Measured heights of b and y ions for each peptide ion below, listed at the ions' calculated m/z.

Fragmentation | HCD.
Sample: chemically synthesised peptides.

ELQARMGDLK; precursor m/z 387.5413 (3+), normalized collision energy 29
260.20(100) "y2"
147.11(48) "y1"
395.72(38) "y7++"
459.74(25) "y8++"
432.25(8) "y4"
563.29(8) "y5"
360.20(7) "y6++"
442.23(4) "b4"
516.29(4) "y9++"
282.15(2) "y5++"
375.22(2) "y3"
243.13(1) "b2"

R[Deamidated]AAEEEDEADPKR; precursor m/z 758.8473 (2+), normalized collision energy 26
400.27(100) "y3"
680.30(52) "y12++"
644.79(24) "y11++"
1088.49(23) "y9"
1288.57(22) "y11"
959.44(19) "y8"
1117.43(19) "b10"
229.13(15) "b2"
715.37(15) "y6"
830.40(14) "y7"
1217.53(13) "y10"
175.12(11) "y1"
515.29(10) "y4"
586.33(10) "y5"
300.17(9) "b3"
609.27(8) "y10++"
429.21(5) "b4"
1359.60(5) "y12"
802.32(4) "b7"
558.25(3) "b5"
544.75(2) "y9++"
1002.40(1) "b9"

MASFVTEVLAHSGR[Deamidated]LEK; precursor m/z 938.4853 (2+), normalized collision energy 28
1340.72(100) "y12"
1011.56(84) "y9"
898.47(78) "y8"
827.44(70) "y7"
389.24(35) "y3"
1110.63(35) "y10"
437.19(32) "b4"
1239.67(25) "y11"
536.25(23) "b5"
1186.59(23) "b11"
690.38(22) "y6"
865.41(20) "b8"
290.12(18) "b3"

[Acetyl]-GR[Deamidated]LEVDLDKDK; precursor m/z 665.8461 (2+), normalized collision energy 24
257.12(100) "b2"
961.48(100) "y8"
1074.57(90) "y9"
832.44(81) "y7"
733.37(48) "y6"
370.21(45) "b3"
618.35(43) "y5"
537.79(40) "y9++"
390.23(30) "y3"
499.25(30) "b4"
147.11(28) "y1"
616.33(21) "y10++"
598.32(19) "b5"
1184.58(16) "b10"
262.14(15) "y2"
505.26(14) "y4"
713.35(6) "b6"

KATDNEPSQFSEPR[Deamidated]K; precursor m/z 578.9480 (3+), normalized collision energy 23
659.30(100) "b6"
617.33(90) "y5"
764.39(79) "y6"
401.25(56) "y3"
530.26(40) "b5"
971.44(40) "b9"
538.77(38) "y9++"
843.38(25) "b8"
382.70(23) "y6++"
660.31(23) "y11++"
559.76(21) "b10++"
422.20(20) "b8++"
378.68(17) "b7++"
486.23(17) "b9++"
147.11(14) "y1"
892.45(13) "y7"
446.73(12) "y7++"
330.15(8) "b6++"
603.28(7) "b11++"
416.21(6) "b4"
979.48(6) "y8"
301.19(4) "b3"
309.17(4) "y5++"
1118.51(4) "b10"
200.14(3) "b2"
667.80(3) "b12++"
1076.54(3) "y9"
1334.59(3) "b12"
756.35(2) "b7"
304.20(1) "y2"
794.87(1) "b14++"

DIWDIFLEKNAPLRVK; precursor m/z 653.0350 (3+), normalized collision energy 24
864.99(100) "y14++"
771.95(27) "y13++"
229.12(15) "b2"
657.90(8) "y11++"
612.42(5) "y5"
714.44(5) "y12++"
415.20(3) "b3"
673.34(3) "b11++"
306.71(2) "y5++"
530.22(2) "b4"
584.36(1) "y10++"